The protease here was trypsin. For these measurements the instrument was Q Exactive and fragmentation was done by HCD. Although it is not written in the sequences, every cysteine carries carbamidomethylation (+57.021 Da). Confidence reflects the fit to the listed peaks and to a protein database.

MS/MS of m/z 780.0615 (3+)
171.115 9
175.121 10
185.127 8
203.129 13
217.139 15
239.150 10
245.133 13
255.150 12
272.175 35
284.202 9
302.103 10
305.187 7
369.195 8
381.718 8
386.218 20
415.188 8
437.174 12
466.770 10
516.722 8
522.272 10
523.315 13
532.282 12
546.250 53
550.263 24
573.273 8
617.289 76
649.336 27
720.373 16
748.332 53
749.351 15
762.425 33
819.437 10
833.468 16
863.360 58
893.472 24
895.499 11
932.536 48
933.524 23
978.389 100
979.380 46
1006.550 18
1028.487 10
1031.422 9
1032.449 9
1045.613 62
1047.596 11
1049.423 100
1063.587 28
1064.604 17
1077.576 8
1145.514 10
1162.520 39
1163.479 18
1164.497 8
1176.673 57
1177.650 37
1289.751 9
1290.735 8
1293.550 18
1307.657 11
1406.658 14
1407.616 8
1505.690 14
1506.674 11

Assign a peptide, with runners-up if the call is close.
LGIPDSHIVLMLADDMACNPR (confidence 99%)

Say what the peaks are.
171.12 (b2) | 175.12 (y1) | 217.14 (LM-CO internal) | 245.13 (LM internal) | 255.15 (y2-NH3) | 272.18 (y2) | 284.20 (b3) | 302.10 (ADD internal) | 369.20 (y3-NH3) | 386.22 (y3) | 415.19 (LADD internal) | 466.77 (b9++) | 523.32 (b10++) | 546.25 (y4) | 617.29 (y5) | 649.34 (PDSHIV internal) | 720.37 (b7) | 748.33 (y6) | 833.47 (b8) | 863.36 (y7) | 932.54 (b9) | 978.39 (y8) | 1031.42 (y9-H2O) | 1045.61 (b10) | 1049.42 (y9) | 1162.52 (y10) | 1176.67 (b11) | 1289.75 (b12) | 1293.55 (y11) | 1406.66 (y12) | 1505.69 (y13)

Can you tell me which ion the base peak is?
The peak at m/z 978.389 is the ion y8, which here means the last 8 residues (DDMACNPR), charge 1+.

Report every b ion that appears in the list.
b2, b3, b7, b8, b9, b10, b11 and b12.